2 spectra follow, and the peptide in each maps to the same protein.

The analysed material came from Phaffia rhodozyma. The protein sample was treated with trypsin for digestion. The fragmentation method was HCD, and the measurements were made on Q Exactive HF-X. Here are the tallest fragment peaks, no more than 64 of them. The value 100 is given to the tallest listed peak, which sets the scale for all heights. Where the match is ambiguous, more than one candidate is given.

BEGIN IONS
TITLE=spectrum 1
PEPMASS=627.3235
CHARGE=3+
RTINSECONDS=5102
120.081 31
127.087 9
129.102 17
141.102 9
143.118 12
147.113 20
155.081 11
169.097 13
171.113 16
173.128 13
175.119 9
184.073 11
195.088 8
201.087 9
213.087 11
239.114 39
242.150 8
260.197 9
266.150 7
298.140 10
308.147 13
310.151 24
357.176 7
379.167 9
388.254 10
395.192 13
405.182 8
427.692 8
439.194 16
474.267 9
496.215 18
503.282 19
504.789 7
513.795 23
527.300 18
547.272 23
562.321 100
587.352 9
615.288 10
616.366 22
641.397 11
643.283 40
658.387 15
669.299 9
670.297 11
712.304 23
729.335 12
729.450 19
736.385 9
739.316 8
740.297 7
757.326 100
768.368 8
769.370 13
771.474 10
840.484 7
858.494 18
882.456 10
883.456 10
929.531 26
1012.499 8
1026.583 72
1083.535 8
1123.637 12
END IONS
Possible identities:
- THAEGFNPPAELLDQLK, firm
Annotated peaks:
m/z 147.113: y1 +K
m/z 260.197: y2 +L
m/z 388.254: y3 +Q
m/z 503.282: y4 +D
m/z 616.366: y5 +L
m/z 729.450: y6 +L
m/z 858.494: y7 +E
m/z 929.531: y8 +A
m/z 1026.583: y9 +P
m/z 513.795: y9++
m/z 1123.637: y10 +P
m/z 562.321: y10++
m/z 239.114: b2 +TH
m/z 310.151: b3 +A
m/z 439.194: b4 +E
m/z 496.215: b5 +G
m/z 643.283: b6 +F
m/z 757.326: b7 +N
m/z 379.167: b7++
m/z 427.692: b8++ +P
m/z 129.102: y1-H2O
m/z 840.484: y7-H2O
m/z 504.789: y9-H2O++
m/z 739.316: b7-H2O
m/z 740.297: b7-NH3
m/z 615.288: a6
m/z 729.335: a7
m/z 141.102: int PA-CO
m/z 169.097: int PA
m/z 201.087: int AE
m/z 242.150: int QL
m/z 266.150: int PPA
m/z 298.140: int PAE
m/z 357.176: int LDQ
m/z 395.192: int PPAE
m/z 120.081: imm(F)

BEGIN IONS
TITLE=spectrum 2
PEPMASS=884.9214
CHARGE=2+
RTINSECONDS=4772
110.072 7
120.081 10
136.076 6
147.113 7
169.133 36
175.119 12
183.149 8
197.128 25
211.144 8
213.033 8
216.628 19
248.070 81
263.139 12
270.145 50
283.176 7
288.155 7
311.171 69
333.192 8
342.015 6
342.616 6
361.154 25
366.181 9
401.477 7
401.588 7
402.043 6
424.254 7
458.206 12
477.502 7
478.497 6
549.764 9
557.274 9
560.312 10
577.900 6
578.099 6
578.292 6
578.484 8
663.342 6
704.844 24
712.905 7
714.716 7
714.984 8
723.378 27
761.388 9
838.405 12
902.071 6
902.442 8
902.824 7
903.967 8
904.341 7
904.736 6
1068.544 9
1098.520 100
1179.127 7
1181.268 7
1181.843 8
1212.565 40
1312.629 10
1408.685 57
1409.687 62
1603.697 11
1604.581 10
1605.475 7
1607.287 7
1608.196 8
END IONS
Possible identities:
- SC(+57.02)LPVNPYDYSQVAR, firm
Annotated peaks:
m/z 175.119: y1 +R
m/z 560.312: y5
m/z 723.378: y6 +Y
m/z 838.405: y7 +D
m/z 1098.520: y9 +PY
m/z 549.764: y9++
m/z 1212.565: y10 +N
m/z 1408.685: y12 +PV
m/z 704.844: y12++
m/z 761.388: y13++ +L
m/z 248.070: b2 +SC(+57.02)
m/z 361.154: b3 +L
m/z 458.206: b4 +P
m/z 557.274: b5 +V
m/z 169.133: int PV-CO
m/z 183.149: int LP-CO
m/z 197.128: int PV
m/z 211.144: int LP
m/z 311.171: int PVN
m/z 424.254: int LPVN
m/z 136.076: imm(Y)
m/z 1409.687: y12 isotope

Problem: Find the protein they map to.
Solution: Trehalose-6-phosphate synthase component TPS1 and related subunits (A0A0F7SYJ8).

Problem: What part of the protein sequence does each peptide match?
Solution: SCLPVNPYDYSQVAR (694-708), THAEGFNPPAELLDQLK (799-815).

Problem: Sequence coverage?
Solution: covered=32; length=1056 residues; coverage=3%